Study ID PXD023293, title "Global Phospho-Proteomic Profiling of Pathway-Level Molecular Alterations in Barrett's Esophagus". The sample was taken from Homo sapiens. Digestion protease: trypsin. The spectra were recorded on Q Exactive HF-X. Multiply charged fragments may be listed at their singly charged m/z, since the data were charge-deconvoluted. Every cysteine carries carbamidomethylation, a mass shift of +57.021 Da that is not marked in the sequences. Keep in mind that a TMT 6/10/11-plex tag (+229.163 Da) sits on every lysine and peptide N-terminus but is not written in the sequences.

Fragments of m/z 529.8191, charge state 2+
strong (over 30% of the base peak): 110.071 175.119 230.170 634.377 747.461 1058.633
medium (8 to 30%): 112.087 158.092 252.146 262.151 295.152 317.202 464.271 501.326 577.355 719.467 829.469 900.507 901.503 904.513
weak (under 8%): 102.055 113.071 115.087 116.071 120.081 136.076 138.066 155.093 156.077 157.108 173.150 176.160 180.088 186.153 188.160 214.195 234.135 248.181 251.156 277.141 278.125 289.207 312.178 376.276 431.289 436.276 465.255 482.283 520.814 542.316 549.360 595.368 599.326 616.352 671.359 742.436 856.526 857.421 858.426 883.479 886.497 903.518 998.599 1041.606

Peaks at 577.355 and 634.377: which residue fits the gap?
Taking the difference yields 57.022, in agreement with glycine (G), residue mass 57.021.

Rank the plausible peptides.
1) SFLGIHR, 0.98

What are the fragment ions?
imm(H) 110.07
imm(R-NH3) 112.09
imm(F) 120.08
y1-H2O 157.11
y1-NH3 158.09
y1 175.12
cleaved tag 230.17
a1 289.21
y2-NH3 295.15
y2 312.18
b1 317.20
a2 436.28
b2 464.27
y4-NH3 465.26
y4 482.28
precursor-H2O^2 520.81
a3 549.36
b3 577.36
y5 595.37
b4 634.38
a5 719.47
y6 742.44
b5 747.46
precursor 1058.63

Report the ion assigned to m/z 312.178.
The identity of the m/z 312.178 peak is y2: the last 2 residues (HR), charge 1+.

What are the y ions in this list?
y1, y2, y4, y5 and y6.

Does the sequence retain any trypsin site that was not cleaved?
No, none.